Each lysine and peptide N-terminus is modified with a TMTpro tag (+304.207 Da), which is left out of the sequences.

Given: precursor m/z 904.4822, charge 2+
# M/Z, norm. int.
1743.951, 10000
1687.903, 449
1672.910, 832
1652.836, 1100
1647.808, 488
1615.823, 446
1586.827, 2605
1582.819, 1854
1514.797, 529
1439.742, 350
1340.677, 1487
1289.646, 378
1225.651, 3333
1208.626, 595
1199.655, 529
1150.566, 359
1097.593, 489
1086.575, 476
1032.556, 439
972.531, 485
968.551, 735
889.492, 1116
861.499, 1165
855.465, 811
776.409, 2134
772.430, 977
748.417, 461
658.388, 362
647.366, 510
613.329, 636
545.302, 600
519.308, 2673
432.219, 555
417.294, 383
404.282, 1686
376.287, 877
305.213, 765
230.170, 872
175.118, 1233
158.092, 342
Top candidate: VDQEIM[Oxidation]NIIQER
Est. probability: 99%
Alternatives: -
Formula: C70[13C]7H131N19[15N]2O26S | Error: +1.6 ppm | Matched intensity: 55% | Source protein: NADH dehydrogenase [ubiquinone] 1 beta subcomplex subunit 10 (Ndufb10, Q9DCS9) | Residues: 98-109 | Protein's organism: Mus musculus
Fragment matches:
  175.118 y1+
  432.219 y3+
  545.302 y4+
  658.388 y5+
  772.430 y6+
  1032.556 y8+
  1289.646 y10+
  404.282 b1+
  519.308 b2+
  647.366 b3+
  776.409 b4+
  889.492 b5+
  1150.566 b7+
  158.092 y1-NH3+
  855.465 y7-CH4SO+
  968.551 y8-CH4SO+
  1097.593 y9-CH4SO+
  1225.651 y10-CH4SO+
  1340.677 y11-CH4SO+
  972.531 b6-CH4SO+
  1086.575 b7-CH4SO+
  1199.655 b8-CH4SO+
  1615.823 b11-H2O+
  376.287 a1+
  748.417 a4+
  861.499 a5+
  305.213 cleaved tag

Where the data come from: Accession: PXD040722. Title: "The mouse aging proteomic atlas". This sample is of Mus musculus origin. Proteomic atlas of aging across eight mouse tissues (aorta, brain, heart, kidney, liver, lung, gastrocnemius muscle, abdominal skin) from male mice aged 6, 15, 24 and 30 months, with 4 biological replicates per age. Whole-tissue lysates and, for five tissues, a low-soluble protein-enriched fraction were analysed with TMT16plex labelling, so each multiplexed run combines all ages. The sample: strain: C57BL/6J; genotype: wild type; mixed in run: ages 6, 15, 24 and 30 months. The digesting enzyme was trypsin. Note that the instrument was Orbitrap Fusion Lumos.